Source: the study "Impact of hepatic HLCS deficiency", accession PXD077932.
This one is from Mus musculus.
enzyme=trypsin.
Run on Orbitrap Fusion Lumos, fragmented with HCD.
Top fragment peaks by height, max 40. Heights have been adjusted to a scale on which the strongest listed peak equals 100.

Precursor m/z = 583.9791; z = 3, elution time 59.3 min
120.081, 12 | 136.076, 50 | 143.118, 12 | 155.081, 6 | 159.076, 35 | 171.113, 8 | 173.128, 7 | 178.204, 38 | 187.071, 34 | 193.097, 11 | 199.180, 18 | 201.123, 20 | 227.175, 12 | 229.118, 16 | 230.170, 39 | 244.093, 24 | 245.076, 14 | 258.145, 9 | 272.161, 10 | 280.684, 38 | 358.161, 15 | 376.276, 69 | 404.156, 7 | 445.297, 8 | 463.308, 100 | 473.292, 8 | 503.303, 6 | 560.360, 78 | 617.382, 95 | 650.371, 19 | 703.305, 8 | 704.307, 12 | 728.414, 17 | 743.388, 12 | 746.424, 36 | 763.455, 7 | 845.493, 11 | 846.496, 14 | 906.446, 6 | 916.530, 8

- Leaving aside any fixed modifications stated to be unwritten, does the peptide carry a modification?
  Yes. Mods: a TMT 6/10/11-plex tag on K16.

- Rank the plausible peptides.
  DAGYGGISLAVEGPSK[TMT6plex]
Chance of being right: 99%

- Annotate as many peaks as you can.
  y2 463.308 | y4 617.382 | y3 560.360 | y1 376.276 | imm Y 136.076 | intact tag 230.170 | y3^2+ 280.684 | y5 746.424 | a2 159.076 | b2 187.071 | b3 244.093 | int(IS) 201.123 | y5-H2O 728.414 | int(VE) 229.118 | int(GI-CO) 143.118 | y6 845.493 | int(SLA) 272.161 | int(GIS) 258.145 | b8-H2O 703.305 | y2-H2O 445.297 | int(GI) 171.113 | y7 916.530 | int(IS-CO) 173.128 | int(GP) 155.081

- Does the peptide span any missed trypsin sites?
  No site was missed.

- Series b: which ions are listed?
  b2 and b3.

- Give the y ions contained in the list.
  y1, y2, y3, y4, y5, y6 and y7.